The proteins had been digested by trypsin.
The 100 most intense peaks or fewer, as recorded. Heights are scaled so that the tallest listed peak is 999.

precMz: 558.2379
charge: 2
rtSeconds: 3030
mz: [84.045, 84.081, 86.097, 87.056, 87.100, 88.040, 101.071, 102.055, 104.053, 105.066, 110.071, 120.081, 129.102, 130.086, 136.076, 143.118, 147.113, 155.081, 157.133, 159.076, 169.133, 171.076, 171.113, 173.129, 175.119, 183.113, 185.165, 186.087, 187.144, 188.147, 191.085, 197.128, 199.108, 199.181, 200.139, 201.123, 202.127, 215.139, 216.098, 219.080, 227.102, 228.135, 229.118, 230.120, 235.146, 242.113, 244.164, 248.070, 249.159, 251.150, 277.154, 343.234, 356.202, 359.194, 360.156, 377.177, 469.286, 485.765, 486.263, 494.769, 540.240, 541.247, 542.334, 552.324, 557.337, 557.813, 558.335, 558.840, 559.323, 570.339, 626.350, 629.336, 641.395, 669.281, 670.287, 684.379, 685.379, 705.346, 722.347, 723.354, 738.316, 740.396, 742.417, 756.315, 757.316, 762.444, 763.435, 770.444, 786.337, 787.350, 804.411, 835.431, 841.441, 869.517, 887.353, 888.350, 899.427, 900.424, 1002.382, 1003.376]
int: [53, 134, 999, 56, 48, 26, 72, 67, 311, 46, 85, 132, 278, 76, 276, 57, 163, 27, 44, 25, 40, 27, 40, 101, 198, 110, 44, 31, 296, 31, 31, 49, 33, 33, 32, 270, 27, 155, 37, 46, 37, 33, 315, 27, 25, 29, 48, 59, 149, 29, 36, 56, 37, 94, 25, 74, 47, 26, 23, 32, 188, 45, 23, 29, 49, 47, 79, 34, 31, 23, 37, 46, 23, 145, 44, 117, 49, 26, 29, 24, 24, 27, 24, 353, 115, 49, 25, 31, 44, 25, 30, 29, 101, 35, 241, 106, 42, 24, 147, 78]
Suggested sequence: LDMSEYSDR
Reliability: 0.99
PTMs: none
Formula: C45H70N12O19S
Calculated mass: 1114.4601 Da
Precursor error: +1.0 ppm
Share of listed intensity explained: 49%
Residues the ladder does not order: S7-D8
Fragment matches: y1+ (175.119), y3+ (377.177), y4+ (540.240), y5+ (669.281), y6+ (756.315), y7+ (887.353), y8+ (1002.382), b2+ (229.118), b3+ (360.156), a2+ (201.123), int MS-CO (191.085), int MS (219.080), immonium E-H2O (84.045), immonium L/I (86.097), immonium D (88.040), immonium E (102.055), immonium M (104.053), immonium Y (136.076), immonium L/I iso1 (87.100), a2+ iso1 (202.127), b2+ iso1 (230.120), y4+ iso1 (541.247), y5+ iso1 (670.287), y6+ iso1 (757.316), y7+ iso1 (888.350)